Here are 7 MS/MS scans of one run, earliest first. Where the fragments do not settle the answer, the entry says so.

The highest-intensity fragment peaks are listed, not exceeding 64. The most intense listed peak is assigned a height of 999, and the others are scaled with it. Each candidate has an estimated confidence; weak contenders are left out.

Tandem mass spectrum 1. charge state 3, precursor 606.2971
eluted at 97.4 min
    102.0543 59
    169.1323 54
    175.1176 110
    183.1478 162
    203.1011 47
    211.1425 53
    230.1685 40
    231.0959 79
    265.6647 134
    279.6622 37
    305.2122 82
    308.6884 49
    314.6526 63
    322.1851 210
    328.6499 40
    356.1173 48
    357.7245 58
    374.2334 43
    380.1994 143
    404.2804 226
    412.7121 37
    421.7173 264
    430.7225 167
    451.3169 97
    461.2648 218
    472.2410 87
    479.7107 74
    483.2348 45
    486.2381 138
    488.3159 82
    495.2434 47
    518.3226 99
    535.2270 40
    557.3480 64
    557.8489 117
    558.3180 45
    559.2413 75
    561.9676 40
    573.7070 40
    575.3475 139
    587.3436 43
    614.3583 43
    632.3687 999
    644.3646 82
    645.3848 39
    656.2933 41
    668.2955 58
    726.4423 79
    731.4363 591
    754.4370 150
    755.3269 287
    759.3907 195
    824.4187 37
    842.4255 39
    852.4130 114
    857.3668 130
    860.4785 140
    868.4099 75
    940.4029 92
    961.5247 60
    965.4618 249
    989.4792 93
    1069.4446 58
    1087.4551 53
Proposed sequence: (+304.21)-S(+79.97)SPPVPLSGSSDFR
Conf.: tentative, 55%
Also possible: (+304.21)-SS(+79.97)PPVPLSGSSDFR [tentative, 40%]
Peaks accounted for for the first candidate:
    102.0543 59 "?"
    169.1323 54 "?"
    175.1176 110 "y1"
    183.1478 162 "?"
    203.1011 47 "?"
    211.1425 53 "?"
    230.1685 40 "?"
    231.0959 79 "?"
    265.6647 134 "?"
    279.6622 37 "?"
    305.2122 82 "whole tag"
    308.6884 49 "?"
    314.6526 63 "?"
    322.1851 210 "y2"
    328.6499 40 "?"
    356.1173 48 "?"
    357.7245 58 "?"
    374.2334 43 "?"
    380.1994 143 "?"
    404.2804 226 "?"
    412.7121 37 "?"
    421.7173 264 "?"
    430.7225 167 "?"
    451.3169 97 "?"
    461.2648 218 "b2-98"
    472.2410 87 "?"
    479.7107 74 "?"
    483.2348 45 "y9^2"
    486.2381 138 "?"
    488.3159 82 "?"
    495.2434 47 "?"
    518.3226 99 "?"
    535.2270 40 "?"
    557.3480 64 "?"
    557.8489 117 "?"
    558.3180 45 "b3-98"
    559.2413 75 "b2"
    561.9676 40 "?"
    573.7070 40 "?"
    575.3475 139 "?"
    587.3436 43 "?"
    614.3583 43 "?"
    632.3687 999 "?"
    644.3646 82 "?"
    645.3848 39 "?"
    656.2933 41 "b3"
    668.2955 58 "y6"
    726.4423 79 "?"
    731.4363 591 "?"
    754.4370 150 "b5-98"
    755.3269 287 "y7"
    759.3907 195 "?"
    824.4187 37 "a5"
    842.4255 39 "?"
    852.4130 114 "b5"
    857.3668 130 "?"
    860.4785 140 "?"
    868.4099 75 "y8"
    940.4029 92 "?"
    961.5247 60 "?"
    965.4618 249 "y9"
    989.4792 93 "?"
    1069.4446 58 "?"
    1087.4551 53 "?"

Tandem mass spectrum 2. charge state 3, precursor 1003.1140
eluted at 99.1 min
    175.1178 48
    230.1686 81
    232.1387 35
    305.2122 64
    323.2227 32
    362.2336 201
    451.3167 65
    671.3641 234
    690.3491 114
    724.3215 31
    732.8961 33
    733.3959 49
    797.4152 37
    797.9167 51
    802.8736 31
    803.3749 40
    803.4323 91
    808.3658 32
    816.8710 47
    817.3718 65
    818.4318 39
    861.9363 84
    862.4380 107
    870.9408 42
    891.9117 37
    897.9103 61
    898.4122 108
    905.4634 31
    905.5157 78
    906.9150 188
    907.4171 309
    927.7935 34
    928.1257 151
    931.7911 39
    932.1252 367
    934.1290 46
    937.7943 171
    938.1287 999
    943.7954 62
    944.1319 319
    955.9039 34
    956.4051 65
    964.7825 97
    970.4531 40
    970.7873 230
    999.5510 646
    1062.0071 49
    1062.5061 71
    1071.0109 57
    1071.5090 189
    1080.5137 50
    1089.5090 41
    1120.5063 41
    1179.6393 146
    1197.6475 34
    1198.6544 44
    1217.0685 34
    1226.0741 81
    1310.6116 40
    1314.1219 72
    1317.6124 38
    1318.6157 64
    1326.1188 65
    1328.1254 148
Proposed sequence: no confident match

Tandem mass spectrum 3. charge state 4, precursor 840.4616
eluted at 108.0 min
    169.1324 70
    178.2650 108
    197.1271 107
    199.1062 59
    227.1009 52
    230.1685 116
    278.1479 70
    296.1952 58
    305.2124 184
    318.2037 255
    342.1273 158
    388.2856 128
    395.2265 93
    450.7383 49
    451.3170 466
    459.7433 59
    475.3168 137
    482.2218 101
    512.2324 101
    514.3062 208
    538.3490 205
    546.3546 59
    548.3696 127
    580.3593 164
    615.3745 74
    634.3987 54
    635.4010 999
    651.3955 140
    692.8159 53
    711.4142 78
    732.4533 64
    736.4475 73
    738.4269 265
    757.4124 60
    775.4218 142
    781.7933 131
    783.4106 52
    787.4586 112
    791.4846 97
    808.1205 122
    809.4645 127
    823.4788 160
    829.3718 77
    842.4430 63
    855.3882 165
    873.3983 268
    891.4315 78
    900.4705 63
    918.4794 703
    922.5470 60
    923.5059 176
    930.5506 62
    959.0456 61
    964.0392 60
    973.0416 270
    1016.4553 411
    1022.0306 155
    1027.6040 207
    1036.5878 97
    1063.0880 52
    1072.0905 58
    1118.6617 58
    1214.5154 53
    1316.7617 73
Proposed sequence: (+304.21)-GIAST(+79.97)SDPPTAN(+0.98)IK(+304.21)PTPVVSTPSK(+304.21)
Conf.: good, 90%
Peaks accounted for:
    169.1324 70 "int. PV-28"
    178.2650 108 "?"
    197.1271 107 "int. PV"
    199.1062 59 "int. PT"
    227.1009 52 "?"
    230.1685 116 "?"
    278.1479 70 "?"
    296.1952 58 "int. PVV"
    305.2124 184 "whole tag"
    318.2037 255 "y3^2"
    342.1273 158 "?"
    388.2856 128 "?"
    395.2265 93 "int. PTPV"
    450.7383 49 "?"
    451.3170 466 "y1"
    459.7433 59 "?"
    475.3168 137 "b2"
    482.2218 101 "int. PPTAN(+0.98)"
    512.2324 101 "?"
    514.3062 208 "?"
    538.3490 205 "y2"
    546.3546 59 "b3"
    548.3696 127 "?"
    580.3593 164 "?"
    615.3745 74 "b4-18"
    634.3987 54 "?"
    635.4010 999 "y3"
    651.3955 140 "?"
    692.8159 53 "?"
    711.4142 78 "?"
    732.4533 64 "int. AN(+0.98)IK(+304.21)"
    736.4475 73 "y4"
    738.4269 265 "?"
    757.4124 60 "?"
    775.4218 142 "?"
    781.7933 131 "y17^3"
    783.4106 52 "?"
    787.4586 112 "?"
    791.4846 97 "?"
    808.1205 122 "?"
    809.4645 127 "?"
    823.4788 160 "y5"
    829.3718 77 "?"
    842.4430 63 "?"
    855.3882 165 "?"
    873.3983 268 "?"
    891.4315 78 "?"
    900.4705 63 "?"
    918.4794 703 "b7-98"
    922.5470 60 "y6"
    923.5059 176 "?"
    930.5506 62 "int. PTAN(+0.98)IK(+304.21)"
    959.0456 61 "?"
    964.0392 60 "?"
    973.0416 270 "b14-98^2"
    1016.4553 411 "b7"
    1022.0306 155 "b14^2"
    1027.6040 207 "?"
    1036.5878 97 "?"
    1063.0880 52 "?"
    1072.0905 58 "b16-98^2"
    1118.6617 58 "y8"
    1214.5154 53 "?"
    1316.7617 73 "y10"

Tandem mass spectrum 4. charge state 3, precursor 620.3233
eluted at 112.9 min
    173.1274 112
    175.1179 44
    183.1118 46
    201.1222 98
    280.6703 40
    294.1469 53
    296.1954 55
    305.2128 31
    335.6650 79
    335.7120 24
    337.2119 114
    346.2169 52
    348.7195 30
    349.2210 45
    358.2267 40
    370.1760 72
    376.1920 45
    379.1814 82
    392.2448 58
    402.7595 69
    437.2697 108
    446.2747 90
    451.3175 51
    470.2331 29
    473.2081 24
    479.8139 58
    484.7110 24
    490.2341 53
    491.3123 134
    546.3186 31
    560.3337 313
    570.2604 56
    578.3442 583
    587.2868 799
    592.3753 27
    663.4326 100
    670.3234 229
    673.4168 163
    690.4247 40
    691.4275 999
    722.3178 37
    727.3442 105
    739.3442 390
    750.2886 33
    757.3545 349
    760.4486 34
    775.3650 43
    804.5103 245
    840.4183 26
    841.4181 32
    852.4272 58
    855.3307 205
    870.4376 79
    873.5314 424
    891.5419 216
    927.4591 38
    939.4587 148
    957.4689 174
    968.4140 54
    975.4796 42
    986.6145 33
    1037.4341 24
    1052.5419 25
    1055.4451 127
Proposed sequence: (+304.21)-SVSLLSLST(+79.97)PNSNR
Conf.: firm, 99%
Peaks accounted for:
    173.1274 112 "int. SL-28"
    175.1179 44 "y1"
    183.1118 46 "int. SL-18"
    201.1222 98 "int. SL"
    280.6703 40 "?"
    294.1469 53 "y5^2"
    296.1954 55 "?"
    305.2128 31 "whole tag"
    335.6650 79 "y6-98^2"
    335.7120 24 "?"
    337.2119 114 "?"
    346.2169 52 "?"
    348.7195 30 "?"
    349.2210 45 "?"
    358.2267 40 "?"
    370.1760 72 "?"
    376.1920 45 "y3"
    379.1814 82 "y7-98^2"
    392.2448 58 "b1"
    402.7595 69 "?"
    437.2697 108 "?"
    446.2747 90 "?"
    451.3175 51 "?"
    470.2331 29 "?"
    473.2081 24 "y4-17"
    479.8139 58 "?"
    484.7110 24 "y8^2"
    490.2341 53 "y4"
    491.3123 134 "b2"
    546.3186 31 "?"
    560.3337 313 "b3-18"
    570.2604 56 "y5-17"
    578.3442 583 "b3"
    587.2868 799 "y5"
    592.3753 27 "?"
    663.4326 100 "a4"
    670.3234 229 "y6-98"
    673.4168 163 "b4-18"
    690.4247 40 "?"
    691.4275 999 "b4"
    722.3178 37 "?"
    727.3442 105 "?"
    739.3442 390 "?"
    750.2886 33 "y6-18"
    757.3545 349 "y7-98"
    760.4486 34 "?"
    775.3650 43 "?"
    804.5103 245 "b5"
    840.4183 26 "?"
    841.4181 32 "?"
    852.4272 58 "?"
    855.3307 205 "y7"
    870.4376 79 "y8-98"
    873.5314 424 "b6-18"
    891.5419 216 "b6"
    927.4591 38 "?"
    939.4587 148 "?"
    957.4689 174 "y9-98"
    968.4140 54 "y8"
    975.4796 42 "?"
    986.6145 33 "b7-18"
    1037.4341 24 "y9-18"
    1052.5419 25 "?"
    1055.4451 127 "y9"

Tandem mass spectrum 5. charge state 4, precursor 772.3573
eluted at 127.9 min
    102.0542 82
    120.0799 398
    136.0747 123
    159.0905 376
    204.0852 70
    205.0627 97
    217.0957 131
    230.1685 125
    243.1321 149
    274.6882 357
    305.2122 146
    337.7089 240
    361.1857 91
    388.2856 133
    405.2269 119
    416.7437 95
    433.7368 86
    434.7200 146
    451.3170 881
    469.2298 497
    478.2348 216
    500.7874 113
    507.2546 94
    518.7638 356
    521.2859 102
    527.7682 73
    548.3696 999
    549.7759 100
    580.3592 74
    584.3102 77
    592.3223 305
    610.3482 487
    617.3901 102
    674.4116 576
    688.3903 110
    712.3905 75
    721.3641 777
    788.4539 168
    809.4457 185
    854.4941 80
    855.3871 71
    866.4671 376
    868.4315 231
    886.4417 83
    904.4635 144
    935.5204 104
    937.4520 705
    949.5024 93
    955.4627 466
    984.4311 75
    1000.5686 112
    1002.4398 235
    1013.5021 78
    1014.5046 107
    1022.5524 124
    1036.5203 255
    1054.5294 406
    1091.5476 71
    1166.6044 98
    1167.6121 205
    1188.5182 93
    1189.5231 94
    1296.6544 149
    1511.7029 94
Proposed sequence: (+304.21)-ESAEFSVLEYSEM(+15.99)GSSFNGS(+79.97)PK(+304.21)
Conf.: firm, 99%
Peaks accounted for:
    102.0542 82 "imm(E)"
    120.0799 398 "imm(F)"
    136.0747 123 "imm(Y)"
    159.0905 376 "?"
    204.0852 70 "?"
    205.0627 97 "int. M(+15.99)G"
    217.0957 131 "?"
    230.1685 125 "?"
    243.1321 149 "int. LE"
    274.6882 357 "y2^2"
    305.2122 146 "whole tag"
    337.7089 240 "y4-98^2"
    361.1857 91 "?"
    388.2856 133 "?"
    405.2269 119 "?"
    416.7437 95 "?"
    433.7368 86 "?"
    434.7200 146 "?"
    451.3170 881 "y1"
    469.2298 497 "?"
    478.2348 216 "?"
    500.7874 113 "?"
    507.2546 94 "?"
    518.7638 356 "?"
    521.2859 102 "b2"
    527.7682 73 "?"
    548.3696 999 "y2"
    549.7759 100 "?"
    580.3592 74 "?"
    584.3102 77 "?"
    592.3223 305 "b3"
    610.3482 487 "?"
    617.3901 102 "y3-98"
    674.4116 576 "y4-98"
    688.3903 110 "?"
    712.3905 75 "?"
    721.3641 777 "b4"
    788.4539 168 "y5-98"
    809.4457 185 "?"
    854.4941 80 "?"
    855.3871 71 "?"
    866.4671 376 "?"
    868.4315 231 "b5"
    886.4417 83 "?"
    904.4635 144 "?"
    935.5204 104 "y6-98"
    937.4520 705 "b6-18"
    949.5024 93 "?"
    955.4627 466 "b6"
    984.4311 75 "?"
    1000.5686 112 "?"
    1002.4398 235 "?"
    1013.5021 78 "?"
    1014.5046 107 "?"
    1022.5524 124 "y7-98"
    1036.5203 255 "b7-18"
    1054.5294 406 "b7"
    1091.5476 71 "?"
    1166.6044 98 "y9-98"
    1167.6121 205 "b8"
    1188.5182 93 "?"
    1189.5231 94 "?"
    1296.6544 149 "b9"
    1511.7029 94 "?"

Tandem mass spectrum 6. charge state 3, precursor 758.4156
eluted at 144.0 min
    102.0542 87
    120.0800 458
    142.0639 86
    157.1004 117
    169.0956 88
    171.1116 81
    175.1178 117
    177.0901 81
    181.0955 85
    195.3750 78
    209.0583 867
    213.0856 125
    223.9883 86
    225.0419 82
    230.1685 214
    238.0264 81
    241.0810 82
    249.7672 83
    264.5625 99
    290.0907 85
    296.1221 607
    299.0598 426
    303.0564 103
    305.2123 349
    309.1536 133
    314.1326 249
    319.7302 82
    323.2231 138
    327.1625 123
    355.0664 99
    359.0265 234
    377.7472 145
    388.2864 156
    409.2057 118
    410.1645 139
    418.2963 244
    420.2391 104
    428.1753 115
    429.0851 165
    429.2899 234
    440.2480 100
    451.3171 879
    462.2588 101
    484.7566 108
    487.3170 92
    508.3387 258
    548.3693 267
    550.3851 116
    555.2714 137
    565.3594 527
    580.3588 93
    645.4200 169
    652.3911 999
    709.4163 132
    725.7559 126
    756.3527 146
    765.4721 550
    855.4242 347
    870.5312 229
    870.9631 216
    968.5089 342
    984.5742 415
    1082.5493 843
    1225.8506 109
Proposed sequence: (+304.21)-S(+79.97)LGNVINPDTIISGGK(+304.21)
Conf.: fair, 75%
Peaks accounted for:
    102.0542 87 "?"
    120.0800 458 "?"
    142.0639 86 "?"
    157.1004 117 "?"
    169.0956 88 "?"
    171.1116 81 "int. LG"
    175.1178 117 "?"
    177.0901 81 "?"
    181.0955 85 "?"
    195.3750 78 "?"
    209.0583 867 "?"
    213.0856 125 "int. PD"
    223.9883 86 "?"
    225.0419 82 "?"
    230.1685 214 "?"
    238.0264 81 "?"
    241.0810 82 "?"
    249.7672 83 "?"
    264.5625 99 "?"
    290.0907 85 "?"
    296.1221 607 "int. PDT-18"
    299.0598 426 "?"
    303.0564 103 "?"
    305.2123 349 "whole tag"
    309.1536 133 "?"
    314.1326 249 "int. PDT"
    319.7302 82 "?"
    323.2231 138 "?"
    327.1625 123 "?"
    355.0664 99 "?"
    359.0265 234 "?"
    377.7472 145 "?"
    388.2864 156 "?"
    409.2057 118 "?"
    410.1645 139 "?"
    418.2963 244 "?"
    420.2391 104 "?"
    428.1753 115 "int. NPDT"
    429.0851 165 "?"
    429.2899 234 "?"
    440.2480 100 "?"
    451.3171 879 "y1"
    462.2588 101 "?"
    484.7566 108 "?"
    487.3170 92 "b2-98"
    508.3387 258 "y2"
    548.3693 267 "?"
    550.3851 116 "?"
    555.2714 137 "?"
    565.3594 527 "y3"
    580.3588 93 "?"
    645.4200 169 "?"
    652.3911 999 "y4"
    709.4163 132 "?"
    725.7559 126 "prec-98^3"
    756.3527 146 "b4"
    765.4721 550 "y5"
    855.4242 347 "b5"
    870.5312 229 "b6-98"
    870.9631 216 "?"
    968.5089 342 "b6"
    984.5742 415 "b7-98"
    1082.5493 843 "b7"
    1225.8506 109 "?"

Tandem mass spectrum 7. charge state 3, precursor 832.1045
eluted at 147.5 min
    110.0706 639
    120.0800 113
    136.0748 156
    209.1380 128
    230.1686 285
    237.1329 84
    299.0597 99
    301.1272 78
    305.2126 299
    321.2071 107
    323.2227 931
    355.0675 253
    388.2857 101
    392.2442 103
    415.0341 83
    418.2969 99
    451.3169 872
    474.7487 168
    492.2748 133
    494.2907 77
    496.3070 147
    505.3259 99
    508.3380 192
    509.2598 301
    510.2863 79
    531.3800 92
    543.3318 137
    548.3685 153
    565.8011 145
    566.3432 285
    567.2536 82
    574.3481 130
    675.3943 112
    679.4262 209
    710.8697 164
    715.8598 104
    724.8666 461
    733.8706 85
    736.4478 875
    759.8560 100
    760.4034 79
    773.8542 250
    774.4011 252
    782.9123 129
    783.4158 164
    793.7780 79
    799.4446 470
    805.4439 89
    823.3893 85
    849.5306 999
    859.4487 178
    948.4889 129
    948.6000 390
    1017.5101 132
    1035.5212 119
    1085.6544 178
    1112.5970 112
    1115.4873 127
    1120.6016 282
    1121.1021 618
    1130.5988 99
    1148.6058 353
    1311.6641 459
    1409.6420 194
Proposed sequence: (+304.21)-SLS(+79.97)TSGESLYHVLGLDK(+304.21)
Conf.: fair, 75%
Also possible: (+304.21)-SLSTS(+79.97)GESLYHVLGLDK(+304.21) [speculative, 10%]; (+304.21)-SLST(+79.97)SGESLYHVLGLDK(+304.21) [speculative, 10%]
Peaks accounted for for the first candidate:
    110.0706 639 "imm(H)"
    120.0800 113 "?"
    136.0748 156 "imm(Y)"
    209.1380 128 "int. HV-28"
    230.1686 285 "?"
    237.1329 84 "int. HV"
    299.0597 99 "?"
    301.1272 78 "int. YH"
    305.2126 299 "whole tag"
    321.2071 107 "?"
    323.2227 931 "?"
    355.0675 253 "?"
    388.2857 101 "?"
    392.2442 103 "b1"
    415.0341 83 "?"
    418.2969 99 "?"
    451.3169 872 "y1"
    474.7487 168 "?"
    492.2748 133 "?"
    494.2907 77 "?"
    496.3070 147 "?"
    505.3259 99 "b2"
    508.3380 192 "?"
    509.2598 301 "?"
    510.2863 79 "?"
    531.3800 92 "?"
    543.3318 137 "y7^2"
    548.3685 153 "?"
    565.8011 145 "?"
    566.3432 285 "y2"
    567.2536 82 "?"
    574.3481 130 "b3-98"
    675.3943 112 "b4-98"
    679.4262 209 "y3"
    710.8697 164 "?"
    715.8598 104 "?"
    724.8666 461 "b11-98^2"
    733.8706 85 "?"
    736.4478 875 "y4"
    759.8560 100 "?"
    760.4034 79 "?"
    773.8542 250 "b11^2"
    774.4011 252 "b12-98^2"
    782.9123 129 "?"
    783.4158 164 "?"
    793.7780 79 "?"
    799.4446 470 "prec-98^3"
    805.4439 89 "?"
    823.3893 85 "b12^2"
    849.5306 999 "y5"
    859.4487 178 "b14-98^2"
    948.4889 129 "b7-98"
    948.6000 390 "y6"
    1017.5101 132 "?"
    1035.5212 119 "b8-98"
    1085.6544 178 "y7"
    1112.5970 112 "?"
    1115.4873 127 "b8-18"
    1120.6016 282 "?"
    1121.1021 618 "?"
    1130.5988 99 "?"
    1148.6058 353 "b9-98"
    1311.6641 459 "b10-98"
    1409.6420 194 "b10"

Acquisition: TMT-labelled peptides enriched for phosphopeptides (pS/pT/pY), fractionated, analysed by LC-MS with a 180 min gradient. Sample conditions: fraction: 6. Proteins were proteolysed with trypsin. Fragment ions were generated by HCD.